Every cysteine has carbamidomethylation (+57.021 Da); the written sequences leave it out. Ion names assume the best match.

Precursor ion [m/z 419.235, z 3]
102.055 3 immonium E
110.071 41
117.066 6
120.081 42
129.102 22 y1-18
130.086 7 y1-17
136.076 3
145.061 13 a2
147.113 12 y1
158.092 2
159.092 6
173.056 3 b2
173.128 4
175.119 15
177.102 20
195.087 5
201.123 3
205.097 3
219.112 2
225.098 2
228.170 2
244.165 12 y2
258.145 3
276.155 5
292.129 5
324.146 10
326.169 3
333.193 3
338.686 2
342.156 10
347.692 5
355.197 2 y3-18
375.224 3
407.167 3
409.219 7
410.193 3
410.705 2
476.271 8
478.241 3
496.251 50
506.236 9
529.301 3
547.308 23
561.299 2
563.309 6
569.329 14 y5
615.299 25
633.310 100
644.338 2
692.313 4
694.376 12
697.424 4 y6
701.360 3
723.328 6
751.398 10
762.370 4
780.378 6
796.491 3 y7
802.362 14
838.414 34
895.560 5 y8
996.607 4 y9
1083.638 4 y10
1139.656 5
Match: DGSTVVKPVEPK - 90%
Molecular formula: C55H94N14O19; Monoisotopic mass: 1254.6820 Da; Matched intensity: 16%; Precursor neutral mass: 1254.683 Da; Order not fixed by the main ion series: D1-G2, P8-E10

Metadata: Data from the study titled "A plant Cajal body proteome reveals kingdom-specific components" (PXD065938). Source species: Nicotiana benthamiana. Sample conditions: material: leaf nuclear fractions and isolated Cajal bodies; extract: fluorescence-activated sorted nuclei and particles, crosslink reversed; method: label-free, Orbitrap Exploris 480, top20 HCD; pooled peak list. Digestion enzyme: trypsin. Note that fragments of known charge are reported as if singly charged.